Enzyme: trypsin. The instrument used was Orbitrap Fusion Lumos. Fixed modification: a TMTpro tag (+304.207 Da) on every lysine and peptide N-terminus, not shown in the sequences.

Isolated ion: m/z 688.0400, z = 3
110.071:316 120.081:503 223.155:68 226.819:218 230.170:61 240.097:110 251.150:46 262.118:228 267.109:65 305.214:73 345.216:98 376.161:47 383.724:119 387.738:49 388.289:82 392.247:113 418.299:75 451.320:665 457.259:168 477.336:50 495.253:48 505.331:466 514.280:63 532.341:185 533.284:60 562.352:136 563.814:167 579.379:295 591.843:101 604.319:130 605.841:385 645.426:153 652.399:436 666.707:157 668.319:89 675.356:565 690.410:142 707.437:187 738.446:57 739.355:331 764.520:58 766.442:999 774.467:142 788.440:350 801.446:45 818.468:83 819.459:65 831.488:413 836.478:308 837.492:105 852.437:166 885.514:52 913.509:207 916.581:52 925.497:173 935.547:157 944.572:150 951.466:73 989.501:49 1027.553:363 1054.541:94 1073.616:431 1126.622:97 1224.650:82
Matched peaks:
668.319  y_5
739.355  y_6
852.437  y_7
989.501  y_8
495.253  y_8^2
418.299  b_1
532.341  b_2
645.426  b_3
774.467  b_4
831.488  b_5
944.572  b_6
1073.616  b_7
605.841  b_8^2
533.284  y_4-CH4SO
604.319  y_5-CH4SO
675.356  y_6-CH4SO
788.440  y_7-CH4SO
925.497  y_8-CH4SO
1054.541  y_9-CH4SO
1224.650  y_11-CH4SO
916.581  a_6
666.707  p-CH4SO^3
110.071  imm. H
120.081  imm. F
305.214  whole tag
Best match: LNLEGLEHIAAFM[+15.9949]QR
Reliability: high, 99%
Elemental formula: C85[13C]7H149N23[15N]2O26S; Calculated monoisotopic mass: 2061.1002 Da; Mass error: -1.0 ppm; Explained intensity: 43%; Cleavages seen: 10 of 14
Probably co-isolated: SLFNFNVVEQQK/3 at m/z 687.73, with y_1 451.320, b_2 505.331, y_2 579.379, b_3 652.399, y_3 707.437, b_4 766.442, y_4 836.478, b_5 913.509, y_5 935.547, b_6 1027.553, b_7 1126.622